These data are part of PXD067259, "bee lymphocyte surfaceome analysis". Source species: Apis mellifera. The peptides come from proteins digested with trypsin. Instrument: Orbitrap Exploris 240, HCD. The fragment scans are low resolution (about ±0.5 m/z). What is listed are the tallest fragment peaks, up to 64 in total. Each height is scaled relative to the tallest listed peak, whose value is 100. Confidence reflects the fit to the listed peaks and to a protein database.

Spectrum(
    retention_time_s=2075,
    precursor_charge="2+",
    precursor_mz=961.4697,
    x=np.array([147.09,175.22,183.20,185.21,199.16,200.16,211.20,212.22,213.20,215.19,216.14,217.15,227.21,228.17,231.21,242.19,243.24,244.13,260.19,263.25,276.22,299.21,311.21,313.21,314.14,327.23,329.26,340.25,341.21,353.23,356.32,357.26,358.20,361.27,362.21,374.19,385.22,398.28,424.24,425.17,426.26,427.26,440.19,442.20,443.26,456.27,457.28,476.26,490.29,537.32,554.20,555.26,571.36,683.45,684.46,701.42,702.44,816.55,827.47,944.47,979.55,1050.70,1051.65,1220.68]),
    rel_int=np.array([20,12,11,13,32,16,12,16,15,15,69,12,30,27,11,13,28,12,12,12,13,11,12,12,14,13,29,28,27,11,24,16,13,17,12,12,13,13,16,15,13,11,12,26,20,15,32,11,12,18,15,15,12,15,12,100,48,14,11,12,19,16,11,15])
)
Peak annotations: 147.09 = y1 | 260.19 = y2 | 361.27 = y3 | 490.29 = y4 | 701.42 = y6 | 816.55 = y7 | 979.55 = y8 | 1220.68 = y11 | 216.14 = b2 | 329.26 = b3 | 443.26 = b4 | 571.36 = b5 | 242.19 = y2-H2O | 243.24 = y2-NH3 | 683.45 = y6-H2O | 199.16 = b2-NH3 | 311.21 = b3-H2O | 554.20 = b5-NH3
Top candidate: TNLNQMGLAYDPNETLK
Assignment confidence: 99%
Alternative assignments: none
Modifications: none
Matched intensity: 38%
Bond coverage: 12 of 16
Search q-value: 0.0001
Protein: Nucleolar protein 16 (552214, A0A7M7RAQ6)
Organism: Apis mellifera
Observed mass: 1920.925 Da